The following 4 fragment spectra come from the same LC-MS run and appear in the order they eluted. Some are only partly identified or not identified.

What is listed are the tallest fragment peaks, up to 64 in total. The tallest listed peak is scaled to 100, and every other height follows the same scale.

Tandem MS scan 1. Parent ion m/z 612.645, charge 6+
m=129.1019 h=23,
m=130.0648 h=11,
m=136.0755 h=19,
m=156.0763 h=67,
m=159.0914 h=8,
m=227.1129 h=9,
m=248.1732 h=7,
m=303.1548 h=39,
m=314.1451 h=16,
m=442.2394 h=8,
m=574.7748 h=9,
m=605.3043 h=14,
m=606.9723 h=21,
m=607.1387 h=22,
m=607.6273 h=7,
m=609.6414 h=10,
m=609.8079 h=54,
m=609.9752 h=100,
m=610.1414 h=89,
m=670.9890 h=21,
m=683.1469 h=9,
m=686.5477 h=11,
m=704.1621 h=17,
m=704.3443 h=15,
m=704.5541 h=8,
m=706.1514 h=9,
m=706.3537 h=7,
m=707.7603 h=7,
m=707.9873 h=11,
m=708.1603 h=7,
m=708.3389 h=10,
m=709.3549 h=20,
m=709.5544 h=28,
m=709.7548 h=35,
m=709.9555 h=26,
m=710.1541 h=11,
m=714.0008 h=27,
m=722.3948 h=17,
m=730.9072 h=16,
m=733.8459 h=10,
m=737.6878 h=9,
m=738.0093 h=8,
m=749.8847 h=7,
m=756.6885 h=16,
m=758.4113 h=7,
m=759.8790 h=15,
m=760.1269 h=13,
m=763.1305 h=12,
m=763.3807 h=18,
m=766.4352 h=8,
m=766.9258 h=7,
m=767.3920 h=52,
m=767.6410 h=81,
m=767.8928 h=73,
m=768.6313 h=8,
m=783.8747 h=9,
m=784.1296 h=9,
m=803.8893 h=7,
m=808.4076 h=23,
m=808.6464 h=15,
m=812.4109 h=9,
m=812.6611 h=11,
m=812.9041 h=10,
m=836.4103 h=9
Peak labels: 156.0763 [y1 +H], 227.1129 [y2 +A], 314.1451 [y3 +S], 442.2394 [y4 +K], 605.3043 [y5 +Y], 303.1548 [y5++], 574.7748 [y11++], 670.9890 [y19+++], 714.0008 [y20+++ +E], 737.6878 [y21+++ +A], 756.6885 [y22+++ +G], 730.9072 [b13++], 722.3948 [b13-NH3++], 609.6414 [precursor-H2O^6], 609.8079 [precursor-NH3^6], 136.0755 [immonium Y], 159.0914 [immonium W], 609.9752 [precursor-NH3^6 M+1], 610.1414 [precursor-NH3^6 M+2]
ID: KGR(+28.03)GLSLSRFSWGAEGQRPGFGYGGRASDYKSAH
Assignment confidence: 15%
Also possible: KGRGLSLSR(+28.03)FSWGAEGQRPGFGYGGRASDYKSAH (15%); something else (70%)

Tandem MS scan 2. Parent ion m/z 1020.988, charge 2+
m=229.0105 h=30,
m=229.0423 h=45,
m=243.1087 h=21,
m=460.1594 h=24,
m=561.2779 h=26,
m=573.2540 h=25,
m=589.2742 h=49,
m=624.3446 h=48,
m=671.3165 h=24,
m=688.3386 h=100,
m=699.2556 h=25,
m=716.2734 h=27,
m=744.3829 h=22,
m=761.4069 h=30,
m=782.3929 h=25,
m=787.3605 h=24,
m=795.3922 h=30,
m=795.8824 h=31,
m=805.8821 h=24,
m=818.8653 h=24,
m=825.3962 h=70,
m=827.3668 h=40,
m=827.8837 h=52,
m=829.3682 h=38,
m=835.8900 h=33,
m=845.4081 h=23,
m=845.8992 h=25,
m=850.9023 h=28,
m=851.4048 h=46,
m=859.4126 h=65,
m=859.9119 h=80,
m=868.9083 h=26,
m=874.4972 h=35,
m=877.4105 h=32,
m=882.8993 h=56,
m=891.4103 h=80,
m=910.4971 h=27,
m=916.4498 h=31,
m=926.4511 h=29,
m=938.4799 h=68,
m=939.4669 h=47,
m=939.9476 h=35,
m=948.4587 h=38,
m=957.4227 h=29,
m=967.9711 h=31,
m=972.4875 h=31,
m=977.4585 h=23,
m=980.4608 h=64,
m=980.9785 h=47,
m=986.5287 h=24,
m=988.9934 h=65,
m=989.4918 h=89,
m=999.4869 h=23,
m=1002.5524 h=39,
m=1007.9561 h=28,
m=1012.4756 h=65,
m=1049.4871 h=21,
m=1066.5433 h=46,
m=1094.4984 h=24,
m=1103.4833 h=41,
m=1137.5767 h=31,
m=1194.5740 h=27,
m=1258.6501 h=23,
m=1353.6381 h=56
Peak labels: 1103.4833 [y11], 1353.6381 [y13 +HI], 589.2742 [b4], 688.3386 [b5 +V], 825.3962 [b6 +H], 938.4799 [b7 +I], 1066.5433 [b8 +Q], 1137.5767 [b9 +A], 827.3668 [b14++], 891.4103 [b15++ +Q], 624.3446 [b5-CH4SO], 671.3165 [b5-NH3], 1258.6501 [b11-CH4SO], 818.8653 [b14-NH3++], 882.8993 [b15-NH3++], 561.2779 [a4], 1012.4756 [precursor-NH3++], 460.1594 [int QC(+57.02)GN]
ID: (+43.01)-M(+15.99)REIVHIQAGQC(+57.02)GNQIGA
Assignment confidence: 20%
Also possible: (+43.01)-M(+15.99)REIVHLQAGQC(+57.02)GNQIGA (20%); something else (60%)

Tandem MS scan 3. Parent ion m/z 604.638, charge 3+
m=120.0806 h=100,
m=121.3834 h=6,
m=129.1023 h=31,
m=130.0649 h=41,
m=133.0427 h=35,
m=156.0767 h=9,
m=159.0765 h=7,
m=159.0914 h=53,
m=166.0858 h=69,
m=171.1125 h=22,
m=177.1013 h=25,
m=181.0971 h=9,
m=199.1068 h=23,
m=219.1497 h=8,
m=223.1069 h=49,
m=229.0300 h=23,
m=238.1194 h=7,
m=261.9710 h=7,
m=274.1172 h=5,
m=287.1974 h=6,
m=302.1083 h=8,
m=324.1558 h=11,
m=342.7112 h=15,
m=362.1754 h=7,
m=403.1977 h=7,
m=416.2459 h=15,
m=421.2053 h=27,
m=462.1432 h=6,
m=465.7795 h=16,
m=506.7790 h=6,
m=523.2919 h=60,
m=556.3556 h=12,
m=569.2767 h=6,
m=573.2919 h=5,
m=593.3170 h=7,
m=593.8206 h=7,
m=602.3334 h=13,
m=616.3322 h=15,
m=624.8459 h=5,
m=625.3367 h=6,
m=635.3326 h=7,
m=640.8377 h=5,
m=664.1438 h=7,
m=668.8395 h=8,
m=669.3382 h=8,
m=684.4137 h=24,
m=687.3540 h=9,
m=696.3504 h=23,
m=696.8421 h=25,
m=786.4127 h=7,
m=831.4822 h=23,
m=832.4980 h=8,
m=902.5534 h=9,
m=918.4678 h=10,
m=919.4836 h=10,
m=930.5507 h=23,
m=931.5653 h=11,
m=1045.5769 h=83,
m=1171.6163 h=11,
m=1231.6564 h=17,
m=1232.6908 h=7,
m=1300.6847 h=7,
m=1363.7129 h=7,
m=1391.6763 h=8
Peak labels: none
ID: no confident match

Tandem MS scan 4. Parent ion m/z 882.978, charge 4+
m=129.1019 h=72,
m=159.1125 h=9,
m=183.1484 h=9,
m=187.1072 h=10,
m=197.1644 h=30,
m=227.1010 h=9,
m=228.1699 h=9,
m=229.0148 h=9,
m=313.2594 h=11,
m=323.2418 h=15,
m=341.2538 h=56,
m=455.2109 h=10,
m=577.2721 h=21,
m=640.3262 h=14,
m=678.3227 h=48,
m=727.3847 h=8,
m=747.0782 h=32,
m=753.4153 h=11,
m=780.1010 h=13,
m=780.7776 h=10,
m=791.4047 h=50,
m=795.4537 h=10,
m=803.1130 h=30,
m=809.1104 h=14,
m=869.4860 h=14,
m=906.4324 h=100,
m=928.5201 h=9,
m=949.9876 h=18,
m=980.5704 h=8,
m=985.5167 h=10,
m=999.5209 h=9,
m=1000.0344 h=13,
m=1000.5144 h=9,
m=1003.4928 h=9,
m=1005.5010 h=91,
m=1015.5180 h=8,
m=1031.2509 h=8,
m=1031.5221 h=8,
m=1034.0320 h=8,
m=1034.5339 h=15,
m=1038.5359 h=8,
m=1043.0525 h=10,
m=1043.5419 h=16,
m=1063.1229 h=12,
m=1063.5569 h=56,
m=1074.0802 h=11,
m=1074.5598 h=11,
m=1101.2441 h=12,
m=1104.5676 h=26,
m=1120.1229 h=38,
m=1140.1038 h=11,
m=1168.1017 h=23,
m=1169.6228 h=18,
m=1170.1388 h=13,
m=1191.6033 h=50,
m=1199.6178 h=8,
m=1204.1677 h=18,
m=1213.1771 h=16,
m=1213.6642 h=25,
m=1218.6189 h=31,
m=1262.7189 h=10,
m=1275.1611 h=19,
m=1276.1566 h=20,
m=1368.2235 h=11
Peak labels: 577.2721 [y4], 678.3227 [y5 +T], 791.4047 [y6 +L], 906.4324 [y7 +D], 1005.5010 [y8 +V], 1104.5676 [y9 +V], 1191.6033 [y10 +S], 1038.5359 [y18++], 1168.1017 [y21++ +GMA], 1218.6189 [y22++ +T], 1275.1611 [y23++ +L], 1063.5569 [y29+++], 1101.2441 [y30+++ +I], 228.1699 [b2 +KV], 341.2538 [b3 +I], 795.4537 [b7], 980.5704 [b9 +GK], 928.5201 [b17++], 1120.1229 [b21++], 747.0782 [b21+++], 780.1010 [b22+++ +V], 809.1104 [b23+++ +S], 323.2418 [b3-H2O], 1204.1677 [b23-H2O++], 313.2594 [a3], 159.1125 [int VS-CO], 187.1072 [int VS], 227.1010 [int PE], 455.2109 [int PELN(+0.98)], 640.3262 [int PELN(+0.98)GK]
ID: KVIPELN(+0.98)GKLTGMAFRVPTANVSVVDLTC(+57.02)RLE
Assignment confidence: 95%
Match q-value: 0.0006
Source protein: Glyceraldehyde-3-phosphate dehydrogenase (GAPDH, P04406)

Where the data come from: The specimen is from Homo sapiens. Conditions of this sample: material: frontal cortex; clinical group: Alzheimer's disease. Enzyme used for proteolysis: Lys-N. Acquired on Orbitrap Eclipse with HCD.